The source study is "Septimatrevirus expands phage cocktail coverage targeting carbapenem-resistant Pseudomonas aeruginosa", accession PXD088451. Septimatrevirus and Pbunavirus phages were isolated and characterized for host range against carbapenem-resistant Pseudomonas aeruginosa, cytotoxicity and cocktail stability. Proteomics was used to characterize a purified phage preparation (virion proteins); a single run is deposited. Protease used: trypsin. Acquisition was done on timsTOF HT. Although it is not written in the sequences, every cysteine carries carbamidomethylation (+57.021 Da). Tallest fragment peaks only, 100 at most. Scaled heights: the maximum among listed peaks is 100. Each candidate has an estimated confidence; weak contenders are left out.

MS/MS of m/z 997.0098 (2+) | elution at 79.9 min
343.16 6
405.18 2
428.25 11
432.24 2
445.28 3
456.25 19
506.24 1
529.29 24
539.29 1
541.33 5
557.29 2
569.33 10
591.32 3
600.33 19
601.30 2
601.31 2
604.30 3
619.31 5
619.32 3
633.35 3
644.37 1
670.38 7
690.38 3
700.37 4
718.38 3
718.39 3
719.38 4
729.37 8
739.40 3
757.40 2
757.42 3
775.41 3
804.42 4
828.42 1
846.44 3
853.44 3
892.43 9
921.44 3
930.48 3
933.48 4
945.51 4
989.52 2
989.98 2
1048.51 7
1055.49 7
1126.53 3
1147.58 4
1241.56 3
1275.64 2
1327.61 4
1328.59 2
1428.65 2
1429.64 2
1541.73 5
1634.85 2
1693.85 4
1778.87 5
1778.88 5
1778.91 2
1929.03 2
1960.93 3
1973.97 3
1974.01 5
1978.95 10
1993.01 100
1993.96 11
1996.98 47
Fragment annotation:
* 445.28 = y5
* 933.48 = y11
* 1048.51 = y12
* 1147.58 = y13
* 1275.64 = y15
* 1778.88 = y20
* 619.31 = b6
* 718.38 = b7
* 775.41 = b8
* 846.44 = b9
* 945.51 = b10
* 428.25 = y5-NH3
* 601.30 = b6-H2O
* 700.37 = b7-H2O
* 757.40 = b8-H2O
* 828.42 = b9-H2O
* 591.32 = a6
* 1993.01 = precursor
Match: TLSGM[+15.9949]IVGAVDGAATGMAIGGK (90%)
Modified residues: oxidation on M5
Chemical formula: C83H145N23O29S2
Bond coverage: 8 of 21
Neutral mass: 1992.005 Da
Stretches of unproven order: T1-L2, S3-I6, G12-M17, A18-K22